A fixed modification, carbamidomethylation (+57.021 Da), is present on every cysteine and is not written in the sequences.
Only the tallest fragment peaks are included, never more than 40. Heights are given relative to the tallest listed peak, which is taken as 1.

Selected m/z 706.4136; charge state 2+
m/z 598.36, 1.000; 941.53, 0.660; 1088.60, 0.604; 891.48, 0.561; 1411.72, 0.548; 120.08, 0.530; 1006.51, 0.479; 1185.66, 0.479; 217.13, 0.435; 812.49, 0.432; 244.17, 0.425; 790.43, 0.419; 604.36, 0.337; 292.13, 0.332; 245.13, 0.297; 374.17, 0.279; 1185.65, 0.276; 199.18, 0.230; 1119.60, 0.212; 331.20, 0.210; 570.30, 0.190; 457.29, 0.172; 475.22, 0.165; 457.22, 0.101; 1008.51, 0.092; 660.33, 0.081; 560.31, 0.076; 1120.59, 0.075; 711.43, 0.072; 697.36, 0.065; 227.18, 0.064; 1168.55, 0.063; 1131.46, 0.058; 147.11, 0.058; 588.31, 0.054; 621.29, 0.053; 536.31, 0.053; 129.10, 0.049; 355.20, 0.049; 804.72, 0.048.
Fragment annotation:
imm F 120.08
y1-H2O 129.10
y1 147.11
a2 199.18
int. PF-CO 217.13
b2 227.18
y2 244.17
int. PF 245.13
y3 331.20
int. PAVS 355.20
int. PFE 374.17
int. PFET 475.22
int. PFETI 588.31
y6 598.36
y8 812.49
y9 941.53
y10 1088.60
y11 1185.65
Candidate sequences:
* LLPFETIPAVSPK (99%)
Theoretical neutral mass: 1410.8123 Da | Error: +0.3 ppm | Explained intensity: 56% | Bonds covered: 8 of 12 | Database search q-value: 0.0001 | From protein: Large ribosomal subunit protein mL49 (LOC113503914, A0A7E5WME9) | Protein positions: 108-120 | Organism: Trichoplusia ni | Neutral mass: 1410.813 Da | Order taken from the database: T6-I7, P8-V10

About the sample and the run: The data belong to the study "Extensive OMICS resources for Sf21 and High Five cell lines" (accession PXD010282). The study's record names Spodoptera frugiperda and Trichoplusia ni. Proteins were cut into peptides with trypsin. Fragment peaks have been charge-reduced to 1+ wherever their charge could be determined.